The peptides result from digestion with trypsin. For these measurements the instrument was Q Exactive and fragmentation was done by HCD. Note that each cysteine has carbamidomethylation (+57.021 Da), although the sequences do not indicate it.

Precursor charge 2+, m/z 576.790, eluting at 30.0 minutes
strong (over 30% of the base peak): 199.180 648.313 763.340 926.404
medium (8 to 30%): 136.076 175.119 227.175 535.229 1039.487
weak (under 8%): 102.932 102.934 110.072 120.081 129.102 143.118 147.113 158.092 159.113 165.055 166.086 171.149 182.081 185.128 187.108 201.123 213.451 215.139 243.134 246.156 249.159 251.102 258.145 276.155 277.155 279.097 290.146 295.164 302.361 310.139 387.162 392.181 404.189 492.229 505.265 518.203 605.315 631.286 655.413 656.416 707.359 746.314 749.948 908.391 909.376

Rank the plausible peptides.
IIYDIMNDR
Certainty: high, 99%

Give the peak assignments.
y1 175.119
y2 290.146
y3 404.189
y4 535.229
y5 648.313
y6 763.340
y7 926.404
y8 1039.487
b2 227.175
b4 505.265
y1-NH3 158.092
y3-NH3 387.162
y4-NH3 518.203
y5-NH3 631.286
y6-NH3 746.314
y7-H2O 908.391
y7-NH3 909.376
a2 199.180
int(IY-CO) 249.159
int(YD-CO) 251.102
int(IY) 277.155
int(YD) 279.097
int(IYD) 392.181
Y immonium 136.076

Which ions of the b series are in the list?
b2 and b4.

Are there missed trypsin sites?
No.

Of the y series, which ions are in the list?
y1, y2, y3, y4, y5, y6, y7 and y8.

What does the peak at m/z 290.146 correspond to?
m/z 290.146 is y2: the last 2 residues (DR), charge 1+.